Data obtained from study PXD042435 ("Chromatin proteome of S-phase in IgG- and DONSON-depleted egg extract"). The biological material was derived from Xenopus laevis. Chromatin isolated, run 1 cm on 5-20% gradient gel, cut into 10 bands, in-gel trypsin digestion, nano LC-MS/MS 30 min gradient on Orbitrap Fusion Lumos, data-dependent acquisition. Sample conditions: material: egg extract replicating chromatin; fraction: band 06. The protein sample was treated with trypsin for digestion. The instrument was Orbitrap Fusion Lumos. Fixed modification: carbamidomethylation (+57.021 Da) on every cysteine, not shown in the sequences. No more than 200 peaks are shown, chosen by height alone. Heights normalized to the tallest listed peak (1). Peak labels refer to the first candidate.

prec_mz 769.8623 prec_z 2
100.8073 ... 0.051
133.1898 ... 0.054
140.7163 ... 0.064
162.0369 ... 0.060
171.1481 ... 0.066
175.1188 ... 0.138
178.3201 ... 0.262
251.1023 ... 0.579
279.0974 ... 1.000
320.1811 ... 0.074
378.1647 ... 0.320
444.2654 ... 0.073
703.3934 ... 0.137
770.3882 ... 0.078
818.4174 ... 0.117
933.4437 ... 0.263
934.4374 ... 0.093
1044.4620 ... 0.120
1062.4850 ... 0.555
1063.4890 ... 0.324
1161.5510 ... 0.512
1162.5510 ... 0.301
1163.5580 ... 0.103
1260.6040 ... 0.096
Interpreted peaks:
y1	175.1188
a2	251.1023
b2	279.0974
b3	378.1647
y6	703.3934
y7	818.4174
y8	933.4437
y9	1062.4850
y9 isotope	1063.4890
y10	1161.5510
y10 isotope	1162.5510
y10 2nd isotope	1163.5580
Putative peptide: DYVVEDDVNMAIR (very strong)
Elemental formula: C65H103N17O24S; Mass error: +1.2 ppm